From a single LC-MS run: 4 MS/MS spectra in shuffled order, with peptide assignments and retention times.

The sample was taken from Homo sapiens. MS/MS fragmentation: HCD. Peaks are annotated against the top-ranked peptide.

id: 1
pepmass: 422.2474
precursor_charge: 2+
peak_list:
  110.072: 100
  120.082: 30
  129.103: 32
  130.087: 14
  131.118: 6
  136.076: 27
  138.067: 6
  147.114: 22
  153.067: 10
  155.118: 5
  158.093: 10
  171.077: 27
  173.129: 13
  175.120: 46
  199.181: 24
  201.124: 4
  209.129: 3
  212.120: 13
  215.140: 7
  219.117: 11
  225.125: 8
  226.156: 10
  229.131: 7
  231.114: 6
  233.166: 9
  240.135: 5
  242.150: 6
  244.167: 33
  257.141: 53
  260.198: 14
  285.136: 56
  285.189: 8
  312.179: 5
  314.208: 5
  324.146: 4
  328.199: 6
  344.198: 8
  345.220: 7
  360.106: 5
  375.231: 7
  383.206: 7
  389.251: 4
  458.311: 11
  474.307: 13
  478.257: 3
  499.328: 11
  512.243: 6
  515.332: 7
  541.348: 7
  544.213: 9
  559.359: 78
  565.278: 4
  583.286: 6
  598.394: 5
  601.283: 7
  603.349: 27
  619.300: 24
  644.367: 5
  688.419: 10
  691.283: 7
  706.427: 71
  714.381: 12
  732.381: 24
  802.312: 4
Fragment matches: y1 at 175.120; y4 at 458.311; y5 at 559.359; y6 at 706.427; b2 at 285.136; y1-NH3 at 158.093; y2-NH3 at 229.131; y3-NH3 at 328.199; y5-H2O at 541.348; y6-H2O at 688.419; a2 at 257.141; int(TL) at 215.140; int(TLV) at 314.208; H immonium at 110.072; F immonium at 120.082
Putative peptide: HFTLVAR [0.99]
Eluted at 37.1 min

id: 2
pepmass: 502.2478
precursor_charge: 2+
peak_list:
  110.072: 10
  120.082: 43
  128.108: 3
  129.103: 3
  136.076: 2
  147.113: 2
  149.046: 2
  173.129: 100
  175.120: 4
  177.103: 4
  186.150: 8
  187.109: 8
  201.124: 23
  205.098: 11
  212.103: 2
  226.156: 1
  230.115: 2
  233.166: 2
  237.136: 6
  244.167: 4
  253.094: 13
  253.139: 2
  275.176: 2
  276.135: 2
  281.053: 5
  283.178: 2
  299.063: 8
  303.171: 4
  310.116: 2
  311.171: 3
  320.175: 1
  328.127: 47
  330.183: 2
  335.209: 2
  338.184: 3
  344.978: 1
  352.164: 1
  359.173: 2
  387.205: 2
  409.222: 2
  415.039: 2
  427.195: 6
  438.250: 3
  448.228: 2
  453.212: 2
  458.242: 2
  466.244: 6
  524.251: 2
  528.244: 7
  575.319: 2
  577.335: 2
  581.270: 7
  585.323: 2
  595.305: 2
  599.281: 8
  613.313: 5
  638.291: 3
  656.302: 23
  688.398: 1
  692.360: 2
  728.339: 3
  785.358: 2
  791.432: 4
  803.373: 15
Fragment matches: y3 at 328.127; y4 at 427.195; y5 at 528.244; y6 at 599.281; y7 at 656.302; y8 at 803.373; b2 at 201.124; y3-H2O at 310.116; y6-H2O at 581.270; y7-H2O at 638.291; y8-H2O at 785.358; b3-H2O at 330.183; b4-H2O at 387.205; b5-H2O at 458.242; a2 at 173.129; int(FG-CO) at 177.103; int(FG) at 205.098; int(GAT-H2O) at 212.103; int(GAT) at 230.115; int(VH) at 237.136; int(HD) at 253.094; int(FGA) at 276.135; int(TVH-H2O) at 320.175; int(TVH) at 338.184; int(VHD) at 352.164; int(ATVH) at 409.222; int(TVHD) at 453.212; H immonium at 110.072; F immonium at 120.082
Putative peptide: SLFGATVHDG [0.99]
Eluted at 44.8 min

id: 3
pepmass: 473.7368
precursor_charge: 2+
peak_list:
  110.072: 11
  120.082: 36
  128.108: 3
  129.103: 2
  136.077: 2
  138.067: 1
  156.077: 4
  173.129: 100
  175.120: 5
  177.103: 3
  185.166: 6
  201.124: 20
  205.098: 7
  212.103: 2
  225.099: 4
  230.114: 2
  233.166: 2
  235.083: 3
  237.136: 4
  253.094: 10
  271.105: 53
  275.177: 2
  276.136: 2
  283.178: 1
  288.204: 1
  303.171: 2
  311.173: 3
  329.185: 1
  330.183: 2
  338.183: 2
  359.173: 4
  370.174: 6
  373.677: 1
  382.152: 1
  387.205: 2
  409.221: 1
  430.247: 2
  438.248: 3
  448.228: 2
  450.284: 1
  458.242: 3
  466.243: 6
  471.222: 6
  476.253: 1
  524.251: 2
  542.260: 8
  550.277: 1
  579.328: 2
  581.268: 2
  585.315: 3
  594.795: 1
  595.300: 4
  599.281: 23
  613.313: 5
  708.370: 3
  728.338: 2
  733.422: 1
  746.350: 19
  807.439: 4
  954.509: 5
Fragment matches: y2 at 271.105; y3 at 370.174; y4 at 471.222; y5 at 542.260; y6 at 599.281; y7 at 746.350; y7(2+) at 373.677; b2 at 201.124; b5 at 476.253; y2-H2O at 253.094; y5-H2O at 524.251; y6-H2O at 581.268; y7-H2O at 728.338; b3-H2O at 330.183; b4-H2O at 387.205; b5-H2O at 458.242; a2 at 173.129; int(FG-CO) at 177.103; int(FG) at 205.098; int(GAT-H2O) at 212.103; int(GAT) at 230.114; int(VH) at 237.136; int(FGA) at 276.136; int(GATV) at 329.185; int(TVH) at 338.183; int(ATVH) at 409.221; H immonium at 110.072; F immonium at 120.082
Putative peptide: SLFGATVHD [0.99]
Eluted at 45.9 min

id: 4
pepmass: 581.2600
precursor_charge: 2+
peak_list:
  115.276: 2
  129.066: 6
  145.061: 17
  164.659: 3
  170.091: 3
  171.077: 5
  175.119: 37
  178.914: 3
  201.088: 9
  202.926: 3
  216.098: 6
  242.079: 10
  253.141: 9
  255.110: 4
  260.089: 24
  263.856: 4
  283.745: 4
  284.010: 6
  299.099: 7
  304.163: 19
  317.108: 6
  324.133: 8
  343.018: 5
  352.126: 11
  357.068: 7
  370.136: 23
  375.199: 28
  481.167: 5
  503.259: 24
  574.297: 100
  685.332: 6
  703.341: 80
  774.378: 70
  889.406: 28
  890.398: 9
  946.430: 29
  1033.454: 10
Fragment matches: y1 at 175.119; y2 at 304.163; y3 at 375.199; y4 at 503.259; y5 at 574.297; y6 at 703.341; y7 at 774.378; y8 at 889.406; y9 at 946.430; y10 at 1033.454; b2 at 129.066; b3 at 216.098; y6-H2O at 685.332; b4-H2O at 255.110; b5-H2O at 370.136; int(GS) at 145.061; int(AE) at 201.088; int(SGD-H2O) at 242.079; int(SGD) at 260.089; int(GSGD) at 317.108
Putative peptide: AGSGDAEAQAER [0.99]
Eluted at 22.2 min